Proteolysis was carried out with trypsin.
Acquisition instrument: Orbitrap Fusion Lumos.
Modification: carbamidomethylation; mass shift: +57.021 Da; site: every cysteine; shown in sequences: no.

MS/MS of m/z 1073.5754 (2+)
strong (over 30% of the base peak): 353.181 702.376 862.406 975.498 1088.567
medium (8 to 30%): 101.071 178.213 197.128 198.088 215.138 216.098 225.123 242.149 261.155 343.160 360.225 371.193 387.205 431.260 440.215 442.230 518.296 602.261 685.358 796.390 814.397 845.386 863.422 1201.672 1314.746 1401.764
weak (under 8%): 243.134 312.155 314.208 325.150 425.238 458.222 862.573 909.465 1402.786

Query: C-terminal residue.
Residue: lysine (K).

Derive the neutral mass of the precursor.
From (m/z − 1.00728) × 2 we get 2145.136 Da.

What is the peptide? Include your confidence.
* ELQSSSLSLLLLCPSSAVNK (confident, 99%)

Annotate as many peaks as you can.
261.16 y2
360.23 y3
431.26 y4
518.30 y5
702.38 y7
862.41 y8
975.50 y9
1088.57 y10
1201.67 y11
1314.75 y12
1401.76 y13
243.13 b2
371.19 b3
458.22 b4
685.36 y7-NH3
845.39 y8-NH3
225.12 b2-H2O
353.18 b3-H2O
440.22 b4-H2O
814.40 b8-H2O
215.14 a2
198.09 internal QS-H2O
216.10 internal QS
242.15 internal LQ
314.21 internal LSL
343.16 internal PSSA
387.21 internal LLC
442.23 internal PSSAV
101.07 immonium Q

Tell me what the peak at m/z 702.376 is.
m/z 702.376 represents y7, namely the last 7 residues (PSSAVNK), charge 1+.

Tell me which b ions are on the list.
b2, b3 and b4.

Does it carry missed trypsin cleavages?
None were missed.

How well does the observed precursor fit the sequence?
The error is +0.5 ppm relative to the theoretical m/z of 1073.5748.